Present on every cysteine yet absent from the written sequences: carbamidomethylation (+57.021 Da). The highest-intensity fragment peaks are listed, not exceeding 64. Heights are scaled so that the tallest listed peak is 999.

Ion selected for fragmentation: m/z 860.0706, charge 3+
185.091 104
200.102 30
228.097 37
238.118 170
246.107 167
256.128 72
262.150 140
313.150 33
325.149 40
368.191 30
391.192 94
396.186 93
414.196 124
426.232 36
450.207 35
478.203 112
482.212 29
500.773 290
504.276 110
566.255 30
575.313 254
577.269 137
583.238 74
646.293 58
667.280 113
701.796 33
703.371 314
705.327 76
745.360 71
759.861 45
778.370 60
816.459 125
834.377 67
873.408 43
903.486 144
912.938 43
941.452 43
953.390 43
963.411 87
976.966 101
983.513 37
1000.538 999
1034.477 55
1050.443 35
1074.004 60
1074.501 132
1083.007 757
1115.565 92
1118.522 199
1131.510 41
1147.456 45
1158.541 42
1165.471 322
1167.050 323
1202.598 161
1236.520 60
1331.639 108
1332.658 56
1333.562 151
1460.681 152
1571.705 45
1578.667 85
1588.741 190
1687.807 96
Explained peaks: y2 +SR 262.15; y3 +E 391.19; y4 +L 504.28; y5 +A 575.31; y6 +Q 703.37; y7 +L 816.46; y8 +S 903.49; y9 +P 1000.54; y9(2+) 500.77; y10 +D 1115.57; y11 +S 1202.60; y12 +E 1331.64; y13 +E 1460.68; y14 +Q 1588.74; y15 +V 1687.81; y16(2+) +H 912.94; y17(2+) +G 941.45; y18(2+) +A 976.97; y19(2+) +D 1034.48; y20(2+) +P 1083.01; y22(2+) +PA 1167.05; y22(3+) 778.37; b3 +TGS 246.11; b5 +PA 414.20; b12 1118.52; b16 1578.67; y9-NH3 983.51; y14-NH3 1571.71; y20-H2O(2+) 1074.00; y20-NH3(2+) 1074.50; y22-NH3(2+) 1158.54; b3-H2O 228.10; b4-H2O 325.15; b5-H2O 396.19; internal-SP 185.09; internal-QA 200.10; internal-SPA-H2O 238.12; internal-SPA 256.13; internal-GSPA 313.15; internal-PSLQ 426.23; internal-PDAGH 478.20; internal-PDAGHV 577.27
Call: TGSPAPDAGHVQEESDPSLQALESR (99%)
Modifications: none | Theoretical neutral mass: 2577.1943 Da | Error: -1.7 ppm | Intensity explained: 81% | Bond coverage: 20 of 24 | Protein match: Aminoacyl tRNA synthase complex-interacting multifunctional protein 2 (AIMP2, A0A8C0NVS1) | Order not shown by the fragments: T1-S3, P4-A5, S24-R25

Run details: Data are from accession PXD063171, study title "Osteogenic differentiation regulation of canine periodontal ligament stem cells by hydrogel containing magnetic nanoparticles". Organism(s): Canis lupus lupus. Proteins extracted in urea/TEAB with protease inhibitor (EasyPep kit), reduced with TCEP, alkylated with iodoacetamide, digested 3 h, cleaned up, dried and resuspended in 0.1% formic acid; analysed on a Q Exactive. The sample: material: periodontal ligament stem cells. The proteins had been digested by trypsin. The experiment used Q Exactive as its mass spectrometer.